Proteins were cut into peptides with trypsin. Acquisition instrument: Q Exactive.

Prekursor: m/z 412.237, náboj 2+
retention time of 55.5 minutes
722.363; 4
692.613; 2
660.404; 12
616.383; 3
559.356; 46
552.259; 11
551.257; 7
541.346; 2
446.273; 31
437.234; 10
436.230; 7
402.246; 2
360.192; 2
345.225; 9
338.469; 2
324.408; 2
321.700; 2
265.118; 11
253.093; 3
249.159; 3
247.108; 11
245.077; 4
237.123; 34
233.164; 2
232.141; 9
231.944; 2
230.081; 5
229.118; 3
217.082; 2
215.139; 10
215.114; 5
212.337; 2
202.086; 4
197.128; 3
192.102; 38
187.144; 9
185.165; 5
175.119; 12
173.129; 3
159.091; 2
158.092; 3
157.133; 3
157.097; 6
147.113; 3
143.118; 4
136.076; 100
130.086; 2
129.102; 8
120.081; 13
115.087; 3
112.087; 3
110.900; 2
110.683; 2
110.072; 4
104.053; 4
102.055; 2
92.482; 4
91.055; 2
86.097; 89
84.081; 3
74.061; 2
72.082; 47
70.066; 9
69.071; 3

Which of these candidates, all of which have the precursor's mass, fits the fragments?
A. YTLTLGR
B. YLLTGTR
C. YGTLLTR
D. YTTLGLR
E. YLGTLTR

Best fit: A

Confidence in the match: 99%
Ion assignments: 136.076 = immonium Y; 86.097 = immonium L/I; 559.356 = y5; 237.123 = a2; 446.273 = y4; 660.404 = y6; 175.119 = y1; 247.108 = b2-H2O; 265.118 = b2; 215.139 = internal TL; 187.144 = internal TL-CO; 345.225 = y3; 232.141 = y2; 215.114 = y2-NH3; 197.128 = internal TL-H2O; 112.087 = immonium R-NH3; 158.092 = y1-NH3; 541.346 = y5-H2O; 360.192 = b3-H2O; 74.061 = immonium T; 321.700 = y6-H2O++